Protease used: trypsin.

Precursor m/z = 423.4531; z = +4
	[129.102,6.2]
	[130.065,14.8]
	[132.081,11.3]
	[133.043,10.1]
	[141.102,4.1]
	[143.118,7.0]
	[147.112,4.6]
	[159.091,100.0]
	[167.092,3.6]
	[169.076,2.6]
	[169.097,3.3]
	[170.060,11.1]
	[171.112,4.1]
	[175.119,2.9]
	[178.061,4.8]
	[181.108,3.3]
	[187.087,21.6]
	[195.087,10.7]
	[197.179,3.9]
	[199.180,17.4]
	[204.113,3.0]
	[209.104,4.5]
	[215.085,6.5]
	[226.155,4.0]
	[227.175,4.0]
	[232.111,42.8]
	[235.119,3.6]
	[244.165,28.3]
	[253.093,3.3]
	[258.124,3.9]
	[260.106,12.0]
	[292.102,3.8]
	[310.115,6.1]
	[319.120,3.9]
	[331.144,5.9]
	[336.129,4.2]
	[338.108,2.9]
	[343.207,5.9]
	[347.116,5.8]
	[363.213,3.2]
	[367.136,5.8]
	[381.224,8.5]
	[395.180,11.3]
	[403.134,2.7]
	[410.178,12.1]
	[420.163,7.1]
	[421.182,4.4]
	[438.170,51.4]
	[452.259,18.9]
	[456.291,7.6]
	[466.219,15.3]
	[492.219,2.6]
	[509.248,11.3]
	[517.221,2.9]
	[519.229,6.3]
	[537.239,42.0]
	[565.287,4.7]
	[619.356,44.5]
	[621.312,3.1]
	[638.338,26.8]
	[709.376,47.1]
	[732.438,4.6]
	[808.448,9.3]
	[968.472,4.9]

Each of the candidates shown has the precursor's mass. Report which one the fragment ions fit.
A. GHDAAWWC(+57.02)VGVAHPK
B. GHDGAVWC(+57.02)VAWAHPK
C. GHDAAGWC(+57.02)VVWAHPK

B - GHDGAVWC(+57.02)VAWAHPK. b and y ions matched to peaks: 6 for A, 13 for B and 7 for C.

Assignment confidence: high, 99%
Peak annotations:
y1-H2O	129.102
Imm-C(cam)	133.043
internal AV-CO	143.118
y1	147.112
Imm-W	159.091
a2	167.092
internal AV	171.112
internal AH-CO	181.108
b2	195.087
internal AH	209.104
y2-H2O	226.155
internal C(+57.02)V-CO	232.111
internal HP	235.119
y2	244.165
internal HD	253.093
internal AW	258.124
internal C(+57.02)V	260.106
b3-H2O	292.102
b3	310.115
internal WC(+57.02)-CO	319.120
internal C(+57.02)VA	331.144
internal WC(+57.02)	347.116
y3-H2O	363.213
b4	367.136
y3	381.224
internal WAH	395.180
a5	410.178
b5-H2O	420.163
b5	438.170
y4	452.259
internal AWAH	466.219
a6	509.248
internal AVWC(+57.02)	517.221
b6-H2O	519.229
b6	537.239
y5-NH3	621.312
y5	638.338
y6	709.376
y7	808.448
y8	968.472
Another precursor seems to contribute: IIYLPAR, charge 2, m/z 423.27; its peaks: y1 175.119, b2 227.175, y3 343.207, y4 456.291, y5 619.356, y6 732.438